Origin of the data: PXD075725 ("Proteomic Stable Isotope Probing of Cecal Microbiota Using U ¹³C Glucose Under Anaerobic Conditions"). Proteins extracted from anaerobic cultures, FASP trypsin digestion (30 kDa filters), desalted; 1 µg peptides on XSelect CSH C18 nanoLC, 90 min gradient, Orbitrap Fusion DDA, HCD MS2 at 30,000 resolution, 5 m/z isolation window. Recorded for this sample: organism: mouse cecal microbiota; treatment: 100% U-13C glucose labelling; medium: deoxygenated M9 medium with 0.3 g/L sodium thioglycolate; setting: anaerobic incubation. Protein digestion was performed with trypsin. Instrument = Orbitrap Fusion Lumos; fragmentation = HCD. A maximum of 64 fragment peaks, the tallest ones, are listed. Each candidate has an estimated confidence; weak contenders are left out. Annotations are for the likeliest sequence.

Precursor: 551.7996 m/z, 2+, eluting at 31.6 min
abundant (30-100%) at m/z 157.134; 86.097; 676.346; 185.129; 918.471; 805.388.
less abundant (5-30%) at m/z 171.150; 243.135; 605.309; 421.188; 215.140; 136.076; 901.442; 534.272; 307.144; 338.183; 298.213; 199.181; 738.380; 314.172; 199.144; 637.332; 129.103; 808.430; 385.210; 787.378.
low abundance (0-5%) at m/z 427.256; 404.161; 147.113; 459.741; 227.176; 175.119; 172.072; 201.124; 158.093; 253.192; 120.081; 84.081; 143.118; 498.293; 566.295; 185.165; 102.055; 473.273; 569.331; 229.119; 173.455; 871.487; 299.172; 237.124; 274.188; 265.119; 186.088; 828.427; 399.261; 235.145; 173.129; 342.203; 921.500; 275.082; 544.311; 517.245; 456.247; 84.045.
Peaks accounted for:
| m/z | ion |
|---|---|
| 147.113 | y1 |
| 307.144 | y2 |
| 421.188 | y3 |
| 534.272 | y4 |
| 605.309 | y5 |
| 676.346 | y6 |
| 805.388 | y7 |
| 918.471 | y8 |
| 459.741 | y8^2 |
| 185.129 | b2 |
| 298.213 | b3 |
| 427.256 | b4 |
| 498.293 | b5 |
| 569.331 | b6 |
| 129.103 | y1-H2O |
| 404.161 | y3-NH3 |
| 517.245 | y4-NH3 |
| 787.378 | y7-H2O |
| 901.442 | y8-NH3 |
| 157.134 | a2 |
| 399.261 | a4 |
| 199.181 | IL-CO internal |
| 215.140 | LE-CO internal |
| 227.176 | IL internal |
| 243.135 | LE internal |
| 275.082 | NC[Carbamidomethyl] internal |
| 299.172 | ALN internal |
| 314.172 | LEA internal |
| 385.210 | LEAA internal |
| 84.045 | Imm-E-H2O |
| 84.081 | Imm-K-NH3 |
| 86.097 | Imm-L/I |
| 102.055 | Imm-E |
Interpretation: AILEAALNC[Carbamidomethyl]K
How sure: 99%
Theoretical neutral mass: 1101.5852 Da
Precursor mass error: -0.5 ppm
Explained intensity: 78%
Cleavages seen: 8 of 9
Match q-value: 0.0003